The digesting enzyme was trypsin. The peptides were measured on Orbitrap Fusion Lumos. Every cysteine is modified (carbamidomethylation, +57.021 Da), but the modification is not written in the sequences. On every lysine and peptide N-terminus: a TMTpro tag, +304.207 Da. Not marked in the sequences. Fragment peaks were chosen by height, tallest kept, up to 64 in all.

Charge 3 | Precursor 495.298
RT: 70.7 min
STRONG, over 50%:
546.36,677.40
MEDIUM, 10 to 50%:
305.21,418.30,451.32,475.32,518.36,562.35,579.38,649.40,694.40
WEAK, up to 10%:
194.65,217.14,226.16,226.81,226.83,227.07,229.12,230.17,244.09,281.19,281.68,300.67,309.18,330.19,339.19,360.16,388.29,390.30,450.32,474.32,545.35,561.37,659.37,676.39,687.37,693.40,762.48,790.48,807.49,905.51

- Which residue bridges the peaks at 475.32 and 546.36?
  The separation is 71.04, consistent with alanine (A) at residue mass 71.04.

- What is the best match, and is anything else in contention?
  LGAMLDQK (prob. 0.99)

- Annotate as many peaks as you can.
  546.36: b3+
677.40: b4+
451.32: y1+
694.40: y3+
475.32: b2+
562.35: y2-NH3+
518.36: a3+
579.38: y2+
649.40: a4+
418.30: b1+
305.21: cleaved tag
676.39: y3-H2O+
281.68: y2-NH3++
905.51: b6+
790.48: b5+
229.12: internal-LD
807.49: y4+
561.37: y2-H2O+
226.16: y1++
339.19: y3-NH3++
390.30: a1+
244.09: internal-DQ
360.16: internal-MLD
762.48: a5+

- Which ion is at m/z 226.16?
  The ion at m/z 226.16 is y1++, corresponding to the last residue (K), charge 2+.

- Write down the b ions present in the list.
  b1, b2, b3, b4, b5 and b6.

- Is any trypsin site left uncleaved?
  The peptide contains none.

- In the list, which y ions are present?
  y1, y2, y3 and y4.